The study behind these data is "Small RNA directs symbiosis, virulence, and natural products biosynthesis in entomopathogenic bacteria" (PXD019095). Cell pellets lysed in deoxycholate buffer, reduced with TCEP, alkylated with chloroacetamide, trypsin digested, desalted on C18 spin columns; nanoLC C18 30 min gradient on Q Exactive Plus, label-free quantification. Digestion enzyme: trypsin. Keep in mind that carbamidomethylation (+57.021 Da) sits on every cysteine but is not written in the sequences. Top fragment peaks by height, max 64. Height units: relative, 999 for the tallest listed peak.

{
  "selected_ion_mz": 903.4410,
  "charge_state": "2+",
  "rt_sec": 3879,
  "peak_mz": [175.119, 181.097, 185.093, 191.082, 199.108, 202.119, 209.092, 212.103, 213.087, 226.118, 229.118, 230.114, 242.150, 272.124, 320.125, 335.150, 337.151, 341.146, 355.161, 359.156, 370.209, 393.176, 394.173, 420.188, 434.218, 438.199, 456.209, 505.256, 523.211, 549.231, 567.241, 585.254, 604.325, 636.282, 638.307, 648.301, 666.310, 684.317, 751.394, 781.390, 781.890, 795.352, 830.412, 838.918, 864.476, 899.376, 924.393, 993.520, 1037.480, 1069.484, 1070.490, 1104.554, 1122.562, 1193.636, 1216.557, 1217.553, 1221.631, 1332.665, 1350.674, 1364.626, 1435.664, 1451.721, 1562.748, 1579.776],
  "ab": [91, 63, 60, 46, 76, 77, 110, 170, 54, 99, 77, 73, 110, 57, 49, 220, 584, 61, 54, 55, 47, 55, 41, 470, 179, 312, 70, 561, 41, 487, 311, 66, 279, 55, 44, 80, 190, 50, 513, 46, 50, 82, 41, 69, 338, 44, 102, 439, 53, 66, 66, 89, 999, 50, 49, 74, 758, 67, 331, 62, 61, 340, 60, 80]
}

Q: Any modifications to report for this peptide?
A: Negative.

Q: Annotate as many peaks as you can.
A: 175.12 is y1 +R, 335.15 is y2 +C, 434.22 is y3 +V, 505.26 is y4 +A, 604.33 is y5 +V, 751.39 is y6 +F, 864.48 is y7 +L, 993.52 is y8 +E, 1122.56 is y9 +E, 1221.63 is y10 +V, 1350.67 is y11 +E, 1451.72 is y12 +T, 1579.78 is y13 +Q, 838.92 is y14²⁺ +P, 355.16 is b3 +EPQ, 456.21 is b4 +T, 585.25 is b5 +E, 684.32 is b6 +V, 1104.55 is y9-H2O, 1332.67 is y11-H2O, 1562.75 is y13-NH3, 781.39 is y13-H2O²⁺, 830.41 is y14-NH3²⁺, 209.09 is b2-H2O, 337.15 is b3-H2O, 438.20 is b4-H2O, 567.24 is b5-H2O, 666.31 is b6-H2O, 795.35 is b7-H2O, 924.39 is b8-H2O, 1037.48 is b9-H2O, 199.11 is a2, 202.12 is int. QT-CO, 212.10 is int. QT-H2O, 226.12 is int. PQ, 229.12 is int. EV, 230.11 is int. QT, 341.15 is int. QTE-H2O, 359.16 is int. QTE, 781.89 is y13-H2O²⁺+i

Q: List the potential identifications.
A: EPQTEVEELFVAVCR
How sure: very high

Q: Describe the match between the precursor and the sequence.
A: The error is +0.5 ppm, given a calculated m/z of 903.4406.